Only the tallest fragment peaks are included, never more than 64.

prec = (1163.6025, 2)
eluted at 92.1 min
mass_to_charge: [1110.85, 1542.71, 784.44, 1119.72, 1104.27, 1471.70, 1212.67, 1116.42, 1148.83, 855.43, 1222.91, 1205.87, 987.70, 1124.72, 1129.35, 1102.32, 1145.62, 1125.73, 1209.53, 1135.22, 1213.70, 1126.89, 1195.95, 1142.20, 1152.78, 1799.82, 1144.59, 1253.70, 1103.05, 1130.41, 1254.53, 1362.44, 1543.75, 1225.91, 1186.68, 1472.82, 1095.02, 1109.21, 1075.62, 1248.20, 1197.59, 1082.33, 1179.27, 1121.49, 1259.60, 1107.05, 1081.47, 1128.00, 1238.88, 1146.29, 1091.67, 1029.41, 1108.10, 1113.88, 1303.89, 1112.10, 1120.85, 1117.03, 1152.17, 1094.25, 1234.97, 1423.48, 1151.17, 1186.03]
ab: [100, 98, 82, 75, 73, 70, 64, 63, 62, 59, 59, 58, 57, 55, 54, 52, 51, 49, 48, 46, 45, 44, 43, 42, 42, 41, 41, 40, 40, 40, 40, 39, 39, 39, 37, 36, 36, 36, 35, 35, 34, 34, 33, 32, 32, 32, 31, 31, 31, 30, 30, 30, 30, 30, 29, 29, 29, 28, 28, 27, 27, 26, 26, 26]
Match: ALNVEPDGTGLTCSLAPNILSQL
Assignment confidence: 30%
Other possibilities: something else (confidence 70%)
Observed mass: 2325.190 Da
Interpreted peaks: y7 = 784.44 | y8 +A = 855.43 | y12 = 1259.60 | y18 = 1799.82 | b15 = 1471.70 | b16 +A = 1542.71 | b15 M+1 = 1472.82 | b16 M+1 = 1543.75

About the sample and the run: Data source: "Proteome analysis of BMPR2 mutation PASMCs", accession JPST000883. The sample was taken from Mus musculus. Sample details: material: pulmonary artery smooth muscle cells; treatment: hypoxia. Proteolysis was carried out with trypsin. Analysis was carried out on Orbitrap Fusion ETD. Expect fragment mass errors of up to 0.5 m/z.